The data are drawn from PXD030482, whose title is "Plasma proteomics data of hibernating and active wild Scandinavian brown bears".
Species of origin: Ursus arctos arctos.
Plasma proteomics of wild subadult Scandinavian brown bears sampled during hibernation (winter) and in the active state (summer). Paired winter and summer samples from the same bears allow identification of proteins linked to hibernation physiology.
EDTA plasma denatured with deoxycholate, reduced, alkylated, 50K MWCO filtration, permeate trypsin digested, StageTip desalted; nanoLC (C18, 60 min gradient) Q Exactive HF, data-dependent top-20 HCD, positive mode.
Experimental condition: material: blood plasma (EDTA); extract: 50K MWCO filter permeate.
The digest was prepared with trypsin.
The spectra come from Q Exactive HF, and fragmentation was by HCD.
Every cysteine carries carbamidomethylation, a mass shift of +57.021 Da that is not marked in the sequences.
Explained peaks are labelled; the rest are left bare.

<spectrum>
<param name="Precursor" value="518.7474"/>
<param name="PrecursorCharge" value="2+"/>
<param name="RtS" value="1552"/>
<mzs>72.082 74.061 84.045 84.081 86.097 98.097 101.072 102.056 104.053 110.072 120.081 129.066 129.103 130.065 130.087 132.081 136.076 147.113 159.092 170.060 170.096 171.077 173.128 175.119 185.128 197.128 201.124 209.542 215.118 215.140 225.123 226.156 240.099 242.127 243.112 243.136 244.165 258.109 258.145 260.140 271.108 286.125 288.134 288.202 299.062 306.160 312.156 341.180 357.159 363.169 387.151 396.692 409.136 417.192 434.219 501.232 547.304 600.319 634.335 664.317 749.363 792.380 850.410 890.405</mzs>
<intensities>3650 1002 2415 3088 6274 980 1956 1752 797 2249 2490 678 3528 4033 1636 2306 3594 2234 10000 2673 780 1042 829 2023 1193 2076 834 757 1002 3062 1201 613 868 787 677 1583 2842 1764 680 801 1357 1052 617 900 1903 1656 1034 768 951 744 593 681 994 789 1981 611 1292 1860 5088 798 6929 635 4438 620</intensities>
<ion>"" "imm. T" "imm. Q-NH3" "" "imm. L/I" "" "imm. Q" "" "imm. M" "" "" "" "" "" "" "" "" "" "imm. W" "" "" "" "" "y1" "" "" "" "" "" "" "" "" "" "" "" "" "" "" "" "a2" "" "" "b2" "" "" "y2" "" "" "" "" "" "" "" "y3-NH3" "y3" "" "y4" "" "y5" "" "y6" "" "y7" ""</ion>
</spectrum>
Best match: WTDSLQMR
Estimated confidence: confident, 99%
Mods: none
Monoisotopic mass: 1035.4808 Da
Precursor error: -0.5 ppm
Explained intensity: 40%
Backbone bonds with an ion: 7 of 7